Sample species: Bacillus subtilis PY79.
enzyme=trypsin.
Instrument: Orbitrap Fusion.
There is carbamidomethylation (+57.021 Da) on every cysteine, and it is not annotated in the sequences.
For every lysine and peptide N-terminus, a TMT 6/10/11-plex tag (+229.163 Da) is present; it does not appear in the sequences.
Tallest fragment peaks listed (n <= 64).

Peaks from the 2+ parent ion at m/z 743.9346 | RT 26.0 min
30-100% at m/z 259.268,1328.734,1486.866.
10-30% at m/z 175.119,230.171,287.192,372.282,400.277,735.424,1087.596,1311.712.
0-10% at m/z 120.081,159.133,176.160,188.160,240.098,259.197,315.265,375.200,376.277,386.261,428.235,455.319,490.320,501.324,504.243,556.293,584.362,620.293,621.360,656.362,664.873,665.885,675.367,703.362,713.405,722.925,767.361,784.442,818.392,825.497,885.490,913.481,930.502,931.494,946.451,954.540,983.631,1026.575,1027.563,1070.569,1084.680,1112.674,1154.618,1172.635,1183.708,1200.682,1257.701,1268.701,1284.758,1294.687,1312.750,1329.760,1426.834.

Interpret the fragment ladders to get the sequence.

Precursor neutral mass is 1485.855 Da (m/z 743.9346, charge state 2+).

y series from the C-terminal end, starting value H2O + H+ (19.018):
y1 175.119: +156.101 = R
y3 375.200: +200.081 = a gap (could be A + E, in either order)
y4 504.243: +129.043 = E
y ion 1087.596: +583.353 = an unread stretch
y ion 1200.682: +113.086 = L/I
Delta (MH+ - last y): 286.18 = G with the terminal +229.16

From a start of one proton (1.007), the b ions read from the N-terminal end:
b1 287.192: +286.185 = G with the terminal +229.16
b2 400.277: +113.085 = L/I
b ion 983.631: +583.354 = an unread stretch
b ion 1112.674: +129.043 = E
b ion 1183.708: +71.034 = A
b ion 1312.750: +129.042 = E
Last b ion to whole peptide (MH+, less water): 156.10 = R

So far the sequence reads GL<gap 583.354>EAER, with masses in place of the unread parts. I and L are not distinguished.

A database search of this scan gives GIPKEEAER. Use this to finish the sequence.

The gap of 583.354 is PK[TMT6plex]E, calculated 583.353.
Whole peptide: calculated 1485.856 Da, measured 1485.855.

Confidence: very high
Annotated peaks: 1486.866: precursor, 1087.596: y7, 230.171: intact tag, 372.282: a2, 400.277: b2, 287.192: b1, 735.424: precursor-NH3^2+, 175.119: y1, 1112.674: b6, 1070.569: y7-NH3, 375.200: y3, 504.243: y4, 1284.758: a8, 1183.708: b7, 1312.750: b8, 913.481: int(PKEEAE), 1084.680: a6, 713.405: int(PKEE), 983.631: b5, 259.197: a1, 784.442: int(PKEEA), 584.362: int(PKE), 1200.682: y8